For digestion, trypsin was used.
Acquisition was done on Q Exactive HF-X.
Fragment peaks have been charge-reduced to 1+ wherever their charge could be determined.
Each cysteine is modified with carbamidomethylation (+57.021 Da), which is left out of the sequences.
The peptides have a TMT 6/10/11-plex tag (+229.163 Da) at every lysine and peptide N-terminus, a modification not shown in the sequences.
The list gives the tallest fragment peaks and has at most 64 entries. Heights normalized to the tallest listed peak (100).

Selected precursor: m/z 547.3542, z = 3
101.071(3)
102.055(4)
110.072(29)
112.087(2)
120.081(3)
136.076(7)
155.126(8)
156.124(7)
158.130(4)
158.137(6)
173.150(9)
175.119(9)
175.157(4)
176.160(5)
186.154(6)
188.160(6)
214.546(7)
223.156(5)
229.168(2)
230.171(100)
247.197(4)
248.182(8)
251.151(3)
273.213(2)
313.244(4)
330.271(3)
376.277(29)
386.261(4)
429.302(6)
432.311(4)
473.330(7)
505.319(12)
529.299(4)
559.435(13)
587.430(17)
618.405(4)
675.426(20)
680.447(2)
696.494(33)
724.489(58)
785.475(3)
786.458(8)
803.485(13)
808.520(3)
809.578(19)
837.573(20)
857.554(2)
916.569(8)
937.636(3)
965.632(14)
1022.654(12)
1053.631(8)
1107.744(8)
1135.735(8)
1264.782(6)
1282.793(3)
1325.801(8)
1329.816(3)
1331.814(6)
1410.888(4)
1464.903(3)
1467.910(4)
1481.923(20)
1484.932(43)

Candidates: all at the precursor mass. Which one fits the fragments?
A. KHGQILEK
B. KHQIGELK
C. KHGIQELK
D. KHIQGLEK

D
Per candidate, the matched b and y ions number 10 for A, 10 for B, 8 for C and 14 for D.

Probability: 0.99
What each peak is:
| m/z | ion |
|---|---|
| 376.277 | y1 |
| 505.319 | y2 |
| 618.405 | y3 |
| 675.426 | y4 |
| 803.485 | y5 |
| 916.569 | y6 |
| 1053.631 | y7 |
| 587.430 | b1 |
| 724.489 | b2 |
| 837.573 | b3 |
| 965.632 | b4 |
| 1022.654 | b5 |
| 1135.735 | b6 |
| 1264.782 | b7 |
| 785.475 | y5-H2O |
| 786.458 | y5-NH3 |
| 559.435 | a1 |
| 696.494 | a2 |
| 809.578 | a3 |
| 937.636 | a4 |
| 1107.744 | a6 |
| 223.156 | int. HI-CO |
| 251.151 | int. HI |
| 101.071 | immonium Q |
| 102.055 | immonium E |
| 110.072 | immonium H |
| 230.171 | intact tag |